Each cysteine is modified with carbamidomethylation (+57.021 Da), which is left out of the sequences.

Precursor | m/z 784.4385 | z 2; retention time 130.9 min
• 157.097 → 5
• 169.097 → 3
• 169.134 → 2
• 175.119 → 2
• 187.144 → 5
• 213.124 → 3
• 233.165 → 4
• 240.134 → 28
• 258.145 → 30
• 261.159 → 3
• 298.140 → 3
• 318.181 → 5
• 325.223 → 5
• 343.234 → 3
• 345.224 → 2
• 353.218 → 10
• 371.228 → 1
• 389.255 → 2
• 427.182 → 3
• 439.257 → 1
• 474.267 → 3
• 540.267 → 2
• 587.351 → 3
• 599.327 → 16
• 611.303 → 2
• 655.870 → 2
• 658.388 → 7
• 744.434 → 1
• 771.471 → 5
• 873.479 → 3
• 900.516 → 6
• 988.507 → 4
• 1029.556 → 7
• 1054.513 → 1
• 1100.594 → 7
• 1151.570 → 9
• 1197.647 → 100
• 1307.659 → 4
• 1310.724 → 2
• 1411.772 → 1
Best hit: GVTIPAEELAIEVAR [99%]
Modifications: none | Theoretical neutral mass: 1566.8617 Da | Mass error: +0.5 ppm | Organism: Aquifex aeolicus | Order not fixed by the main ion series: G1-V2, V13-A14
Fragment annotation:
• 157.097 → 5 b2
• 169.097 → 3 internal-PA
• 169.134 → 2 ?
• 175.119 → 2 y1
• 187.144 → 5 ?
• 213.124 → 3 ?
• 233.165 → 4 ?
• 240.134 → 28 b3-H2O
• 258.145 → 30 b3
• 261.159 → 3 ?
• 298.140 → 3 internal-PAE
• 318.181 → 5 ?
• 325.223 → 5 ?
• 343.234 → 3 a4
• 345.224 → 2 y3
• 353.218 → 10 b4-H2O
• 371.228 → 1 b4
• 389.255 → 2 ?
• 427.182 → 3 internal-PAEE
• 439.257 → 1 ?
• 474.267 → 3 y4
• 540.267 → 2 internal-PAEEL
• 587.351 → 3 y5
• 599.327 → 16 y11^2
• 611.303 → 2 internal-PAEELA
• 655.870 → 2 y12^2
• 658.388 → 7 y6
• 744.434 → 1 ?
• 771.471 → 5 y7
• 873.479 → 3 ?
• 900.516 → 6 y8
• 988.507 → 4 ?
• 1029.556 → 7 y9
• 1054.513 → 1 ?
• 1100.594 → 7 y10
• 1151.570 → 9 ?
• 1197.647 → 100 y11
• 1307.659 → 4 ?
• 1310.724 → 2 y12
• 1411.772 → 1 y13
Another precursor seems to contribute: LFGVYDENTGLALR, 2+, precursor 784.41. Ions: b2 261.159, b3 318.181, y7 744.434, y8 873.479, y9 988.507, y10 1151.570, y12 1307.659

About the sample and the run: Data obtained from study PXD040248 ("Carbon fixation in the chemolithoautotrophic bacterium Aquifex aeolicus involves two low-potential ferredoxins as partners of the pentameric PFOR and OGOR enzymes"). The sample was taken from Aquifex aeolicus. Protease for the digest: trypsin. Recorded with HCD fragmentation (instrument: Q Exactive).